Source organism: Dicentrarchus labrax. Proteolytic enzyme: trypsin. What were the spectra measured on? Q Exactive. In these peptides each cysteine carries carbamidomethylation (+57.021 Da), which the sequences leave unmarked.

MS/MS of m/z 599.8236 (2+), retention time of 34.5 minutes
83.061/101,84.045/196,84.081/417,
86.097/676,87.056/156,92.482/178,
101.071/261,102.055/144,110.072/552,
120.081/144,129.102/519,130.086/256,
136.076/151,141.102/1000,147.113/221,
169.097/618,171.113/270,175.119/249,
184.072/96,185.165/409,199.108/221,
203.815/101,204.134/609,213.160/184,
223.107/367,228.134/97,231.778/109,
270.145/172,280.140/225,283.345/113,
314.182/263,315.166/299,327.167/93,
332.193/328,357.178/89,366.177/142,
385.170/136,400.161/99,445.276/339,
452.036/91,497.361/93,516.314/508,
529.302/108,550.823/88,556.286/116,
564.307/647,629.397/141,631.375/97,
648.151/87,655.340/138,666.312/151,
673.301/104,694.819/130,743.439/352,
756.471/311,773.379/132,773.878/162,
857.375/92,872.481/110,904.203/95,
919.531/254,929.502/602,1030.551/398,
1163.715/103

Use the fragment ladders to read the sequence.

Precursor record: m/z 599.8236 | charge 2+ | neutral mass 1197.633 Da.

y ladder, read from the C-terminal end, beginning with water plus a proton (19.018):
y1 147.113: +128.095 = K
y2 204.134: +57.021 = G
y3 332.193: +128.059 = Q
y4 445.276: +113.083 = L/I
y5 516.314: +71.038 = A
y6 629.397: +113.083 = L/I
y7 743.439: +114.042 = N
y8 872.481: +129.042 = E
y9 929.502: +57.021 = G
y10 1030.551: +101.049 = T
MH+ - last y ion: 168.09 = possibly A + P

b-ion ladder, read starting at the N-terminus, from a single proton (1.007):
b2 169.097: +168.090 = possibly A + P
b3 270.145: +101.048 = T
b4 327.167: +57.022 = G

What the steps support is <168.090>TGENLALQGK; they leave the rest open. L stands for leucine or isoleucine, which have the same mass.

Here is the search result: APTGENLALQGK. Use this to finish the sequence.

The gap of 168.090 is AP, calculated 168.090.
Calculated mass 1197.635 Da; observed 1197.633 Da.

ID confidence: 99%
Peak assignments: 84.045 is immonium E-H2O, 84.081 is immonium K-NH3, 86.097 is immonium L/I, 87.056 is immonium N, 101.071 is immonium Q, 102.055 is immonium E, 129.102 is y1-H2O+, 130.086 is y1-NH3+, 141.102 is a2+, 147.113 is y1+, 169.097 is b2+, 171.113 is int(PT-CO), 199.108 is int(PT), 204.134 is y2+, 228.134 is int(NL), 270.145 is b3+, 314.182 is y3-H2O+, 315.166 is y3-NH3+, 327.167 is b4+, 332.193 is y3+, 357.178 is int(ENL), 385.170 is int(PTGE), 445.276 is y4+, 516.314 is y5+, 564.307 is y11++, 629.397 is y6+, 666.312 is b7-NH3+, 743.439 is y7+, 872.481 is y8+, 929.502 is y9+, 1030.551 is y10+